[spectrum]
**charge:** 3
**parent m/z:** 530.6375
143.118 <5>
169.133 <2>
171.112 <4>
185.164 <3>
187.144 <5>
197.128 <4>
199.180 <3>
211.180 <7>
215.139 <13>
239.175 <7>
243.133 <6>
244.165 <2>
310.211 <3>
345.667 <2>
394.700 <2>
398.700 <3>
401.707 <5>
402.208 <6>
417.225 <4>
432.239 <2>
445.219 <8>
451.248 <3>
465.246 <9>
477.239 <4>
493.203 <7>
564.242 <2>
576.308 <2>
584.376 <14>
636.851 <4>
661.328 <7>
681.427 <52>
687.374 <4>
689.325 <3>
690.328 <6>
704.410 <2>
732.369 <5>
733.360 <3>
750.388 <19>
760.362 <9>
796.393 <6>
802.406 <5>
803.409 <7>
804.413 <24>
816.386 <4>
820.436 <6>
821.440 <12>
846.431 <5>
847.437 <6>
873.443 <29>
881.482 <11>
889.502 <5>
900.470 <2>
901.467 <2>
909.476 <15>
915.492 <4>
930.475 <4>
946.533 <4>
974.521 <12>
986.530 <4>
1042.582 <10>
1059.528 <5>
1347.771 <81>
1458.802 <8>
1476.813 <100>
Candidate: IEGRPGAS[+27.9949]LPPLNLK
Probability correct: 35%
Competing matches: none close
Marked peaks: 215.139 = a2, 243.133 = b2, 244.165 = y4++, 398.700 = b8++, 584.376 = y5, 681.427 = y6, 796.393 = b8, 881.482 = a9, 909.476 = b9, 1347.771 = y13, 1458.802 = y14-H2O, 1476.813 = y14

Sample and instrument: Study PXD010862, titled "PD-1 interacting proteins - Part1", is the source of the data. The material is from Mus musculus. The sample: material: CD4+ effector T cells; extract: Strep-Tactin affinity purification of PD-1 complexes. Digested with trypsin. The instrument used was Orbitrap Fusion Lumos. Note that fragments of known charge are reported as if singly charged.